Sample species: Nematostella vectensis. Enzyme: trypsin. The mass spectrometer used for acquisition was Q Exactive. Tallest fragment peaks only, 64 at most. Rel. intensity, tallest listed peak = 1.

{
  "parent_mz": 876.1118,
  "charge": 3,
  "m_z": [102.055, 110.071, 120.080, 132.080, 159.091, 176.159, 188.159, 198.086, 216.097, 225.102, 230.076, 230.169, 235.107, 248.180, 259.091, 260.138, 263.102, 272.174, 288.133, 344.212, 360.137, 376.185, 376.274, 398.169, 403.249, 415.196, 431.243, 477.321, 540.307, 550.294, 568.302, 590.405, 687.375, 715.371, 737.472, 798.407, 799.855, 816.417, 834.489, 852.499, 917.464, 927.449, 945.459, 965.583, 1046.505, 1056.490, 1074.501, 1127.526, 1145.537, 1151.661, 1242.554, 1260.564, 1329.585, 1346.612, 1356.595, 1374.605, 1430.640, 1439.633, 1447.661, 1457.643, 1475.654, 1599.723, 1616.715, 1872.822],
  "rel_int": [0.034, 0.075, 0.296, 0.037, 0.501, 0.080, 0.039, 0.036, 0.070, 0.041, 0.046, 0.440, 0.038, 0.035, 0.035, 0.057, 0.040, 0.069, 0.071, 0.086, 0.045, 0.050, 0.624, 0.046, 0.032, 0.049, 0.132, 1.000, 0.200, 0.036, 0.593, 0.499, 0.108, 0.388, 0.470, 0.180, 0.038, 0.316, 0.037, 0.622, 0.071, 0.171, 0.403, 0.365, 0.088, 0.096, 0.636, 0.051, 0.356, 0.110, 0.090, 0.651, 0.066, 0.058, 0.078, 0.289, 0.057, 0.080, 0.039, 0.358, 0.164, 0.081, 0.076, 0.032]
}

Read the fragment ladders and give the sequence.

For precursor m/z 876.1118 and charge 3+: neutral mass 2625.314 Da.

y ladder, starting at 19.018 for water plus a proton, read from the C-terminus:
y1 376.274: +357.256 = K(+229.16)
y2 477.321: +101.047 = T
y3 590.405: +113.084 = L/I
y4 737.472: +147.067 = F
y5 852.499: +115.027 = D
y6 965.583: +113.084 = L/I
y7 1151.661: +186.078 = W
Delta (MH+ - last y): 1474.66 = a gap of unknown composition

For the b series, read from the N-terminus and start from a proton (1.007):
b1 344.212: +343.205 = N with the terminal +229.16
b2 431.243: +87.031 = S
b3 568.302: +137.059 = H
b4 715.371: +147.069 = F
b5 816.417: +101.046 = T
b6 945.459: +129.042 = E
b7 1074.501: +129.042 = E
b8 1145.537: +71.036 = A
b9 1260.564: +115.027 = D
b10 1374.605: +114.041 = N
b11 1475.654: +101.049 = T

The assignment is [TMT6plex]-NSHFTEEADNTWLDFLTK[TMT6plex], and calculation gives its mass as 2625.312 Da. The ladders do not distinguish L from I.

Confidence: 0.99
Annotation: 477.321 is y2; 1260.564 is b9; 1074.501 is b7; 376.274 is y1; 852.499 is y5; 568.302 is b3; 159.091 is imm(W); 590.405 is y3; 737.472 is y4; 230.169 is whole tag; 945.459 is b6; 715.371 is b4; 965.583 is y6; 1457.643 is b11-H2O; 1145.537 is b8; 816.417 is b5; 120.080 is imm(F); 1374.605 is b10; 540.307 is a3; 798.407 is b5-H2O; 927.449 is b6-H2O; 1475.654 is b11; 431.243 is b2; 1151.661 is y7; 687.375 is a4; 1056.490 is b7-H2O; 1242.554 is b9-H2O; 1046.505 is a7; 344.212 is b1; 1356.595 is b10-H2O; 110.071 is imm(H); 288.133 is int TW; 917.464 is a6; 216.097 is int NT; 1346.612 is a10; 260.138 is int TW-CO; 1127.526 is b8-H2O; 376.185 is int LDF; 415.196 is int WLD; 230.076 is int DN; 360.137 is int TEE; 263.102 is int DF; 1447.661 is a11; 235.107 is int DF-CO; 834.489 is y5-H2O; 550.294 is b3-H2O; 198.086 is int NT-H2O; 259.091 is int EE; 102.055 is imm(E); 1872.822 is b14-NH3; 403.249 is a2